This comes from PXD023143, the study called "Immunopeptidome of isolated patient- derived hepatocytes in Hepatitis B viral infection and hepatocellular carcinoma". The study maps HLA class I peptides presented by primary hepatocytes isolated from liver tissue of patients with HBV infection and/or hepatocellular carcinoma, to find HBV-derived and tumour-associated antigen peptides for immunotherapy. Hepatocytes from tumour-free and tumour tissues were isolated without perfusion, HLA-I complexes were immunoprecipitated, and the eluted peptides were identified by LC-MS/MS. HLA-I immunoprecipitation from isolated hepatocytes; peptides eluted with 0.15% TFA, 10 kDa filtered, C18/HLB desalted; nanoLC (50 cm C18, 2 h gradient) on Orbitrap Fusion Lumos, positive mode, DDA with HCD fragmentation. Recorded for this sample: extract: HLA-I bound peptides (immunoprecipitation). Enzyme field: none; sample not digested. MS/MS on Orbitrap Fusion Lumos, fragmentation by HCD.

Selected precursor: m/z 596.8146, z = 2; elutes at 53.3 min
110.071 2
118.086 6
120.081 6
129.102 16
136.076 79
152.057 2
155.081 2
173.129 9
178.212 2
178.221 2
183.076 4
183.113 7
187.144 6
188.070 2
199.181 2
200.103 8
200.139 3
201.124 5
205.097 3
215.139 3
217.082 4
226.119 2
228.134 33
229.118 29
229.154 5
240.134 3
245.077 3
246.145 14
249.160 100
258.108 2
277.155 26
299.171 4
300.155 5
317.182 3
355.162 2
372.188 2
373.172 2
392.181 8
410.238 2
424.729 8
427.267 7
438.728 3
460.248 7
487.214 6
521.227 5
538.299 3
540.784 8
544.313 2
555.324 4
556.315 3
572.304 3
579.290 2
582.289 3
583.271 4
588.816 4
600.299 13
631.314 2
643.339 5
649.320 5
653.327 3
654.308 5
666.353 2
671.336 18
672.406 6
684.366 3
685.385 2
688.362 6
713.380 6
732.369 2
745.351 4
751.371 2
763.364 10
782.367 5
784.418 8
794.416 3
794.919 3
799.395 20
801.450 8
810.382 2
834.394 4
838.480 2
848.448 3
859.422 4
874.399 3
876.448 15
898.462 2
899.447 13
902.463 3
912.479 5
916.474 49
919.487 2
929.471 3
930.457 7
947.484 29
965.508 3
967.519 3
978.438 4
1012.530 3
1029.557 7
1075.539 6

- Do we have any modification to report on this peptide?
  Nope.

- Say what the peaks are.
  118.086  y1 +V
246.145  y2 +Q
317.182  y3 +A
544.313  y5 +NL
672.406  y6 +K
801.450  y7 +E
916.474  y8 +D
1029.557  y9 +L
277.155  b2 +YL
392.181  b3 +D
521.227  b4 +E
649.320  b5 +K
763.364  b6 +N
876.448  b7 +L
438.728  b7(2+)
947.484  b8 +A
1075.539  b9 +Q
228.134  y2-H2O
229.118  y2-NH3
299.171  y3-H2O
300.155  y3-NH3
784.418  y7-NH3
898.462  y8-H2O
899.447  y8-NH3
1012.530  y9-NH3
631.314  b5-H2O
745.351  b6-H2O
859.422  b7-NH3
929.471  b8-H2O
930.457  b8-NH3
249.160  a2
848.448  a7
919.487  a8
200.103  int(AQ)
217.082  int(DE-CO)
245.077  int(DE)
355.162  int(DEK-H2O)
372.188  int(EKN)
373.172  int(DEK)
427.267  int(KNLA)
487.214  int(DEKN)
136.076  Imm-Y

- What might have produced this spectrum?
  YLDEKNLAQV, 99%